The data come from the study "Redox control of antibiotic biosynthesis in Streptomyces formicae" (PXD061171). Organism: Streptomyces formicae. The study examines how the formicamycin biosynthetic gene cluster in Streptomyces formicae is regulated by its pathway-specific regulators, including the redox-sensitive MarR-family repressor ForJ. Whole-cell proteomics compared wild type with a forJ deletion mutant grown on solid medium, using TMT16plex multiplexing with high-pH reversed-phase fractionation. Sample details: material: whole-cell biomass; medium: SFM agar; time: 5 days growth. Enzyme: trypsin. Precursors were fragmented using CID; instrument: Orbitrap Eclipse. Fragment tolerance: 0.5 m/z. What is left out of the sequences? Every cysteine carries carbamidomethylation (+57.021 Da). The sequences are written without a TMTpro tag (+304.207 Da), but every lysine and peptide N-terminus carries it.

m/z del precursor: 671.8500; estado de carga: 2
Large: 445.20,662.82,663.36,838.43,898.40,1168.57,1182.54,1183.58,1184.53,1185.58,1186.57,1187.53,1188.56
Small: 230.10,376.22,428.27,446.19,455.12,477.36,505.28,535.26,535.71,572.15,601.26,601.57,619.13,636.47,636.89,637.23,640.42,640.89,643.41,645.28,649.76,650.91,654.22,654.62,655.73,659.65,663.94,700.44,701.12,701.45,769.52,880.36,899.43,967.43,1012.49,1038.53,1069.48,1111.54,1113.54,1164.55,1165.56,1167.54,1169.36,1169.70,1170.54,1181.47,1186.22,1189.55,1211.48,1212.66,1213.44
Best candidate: AEYTENGVR, very strong, 99%
Monoisotopic mass: 1341.6849 Da
Precursor error: +0.4 ppm
Matched intensity: 30%
Backbone bonds with an ion: 7 of 8
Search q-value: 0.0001
Protein match: Dihydrolipoyl dehydrogenase (KY5_2165, A0A291Q6R6)
Residues: 239-247
Precursor neutral mass: 1341.685 Da
Fragment ions: 445.20 [y4], 838.43 [y7], 967.43 [y8], 376.22 [b1], 505.28 [b2], 769.52 [b4], 898.40 [b5], 1012.49 [b6], 1069.48 [b7], 1168.57 [b8], 428.27 [y4-NH3], 880.36 [b5-H2O], 477.36 [a2], 640.42 [a3], 662.82 [p-H2O 2+], 446.19 [y4 M+1], 899.43 [b5 M+1]